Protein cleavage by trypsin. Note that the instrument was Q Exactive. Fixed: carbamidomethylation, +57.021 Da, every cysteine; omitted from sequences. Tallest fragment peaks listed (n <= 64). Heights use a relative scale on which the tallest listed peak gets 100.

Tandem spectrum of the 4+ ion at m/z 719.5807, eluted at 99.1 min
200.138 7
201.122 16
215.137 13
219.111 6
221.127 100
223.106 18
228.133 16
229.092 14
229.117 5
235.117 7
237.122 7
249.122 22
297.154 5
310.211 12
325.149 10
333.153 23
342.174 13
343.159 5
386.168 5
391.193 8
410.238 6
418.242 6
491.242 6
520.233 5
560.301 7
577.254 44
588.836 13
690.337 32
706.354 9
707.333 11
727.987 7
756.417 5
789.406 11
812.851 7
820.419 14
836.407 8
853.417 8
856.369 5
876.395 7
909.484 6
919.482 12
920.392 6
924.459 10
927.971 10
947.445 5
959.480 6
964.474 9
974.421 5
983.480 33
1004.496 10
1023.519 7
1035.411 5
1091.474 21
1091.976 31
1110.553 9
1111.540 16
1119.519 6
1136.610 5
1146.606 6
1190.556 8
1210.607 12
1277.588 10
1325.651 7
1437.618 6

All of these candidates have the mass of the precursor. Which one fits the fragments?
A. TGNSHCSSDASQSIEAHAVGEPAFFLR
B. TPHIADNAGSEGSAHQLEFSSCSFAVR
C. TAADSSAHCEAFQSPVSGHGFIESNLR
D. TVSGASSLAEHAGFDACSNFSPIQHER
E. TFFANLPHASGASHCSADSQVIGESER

Answer: E (TFFANLPHASGASHCSADSQVIGESER). b and y ions that find a matching peak: 0 for A, 0 for B, 0 for C, 2 for D and 15 for E.

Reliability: 0.99
Assignments: a2 (221.13), b2 (249.12), internal-FAN (333.15), y3 (391.19), b9-18^2 (491.24), y4 (520.23), y5 (577.25), y6 (690.34), y21^3 (727.99), y7 (789.41), y25^3 (876.40), y19^2 (974.42), y9 (1004.50), y21^2 (1091.47), y21^2 isotope (1091.98), y10 (1119.52), y11 (1190.56), y12 (1277.59), y13 (1437.62)
Apparently also in the isolation window: INGGIYLM(+15.99)IDNAK/2 at m/z 719.37, with b2 (228.13), b4 (342.17), y5 (560.30), y6 (707.33), y7 (820.42), y8 (983.48), y11 (1210.61)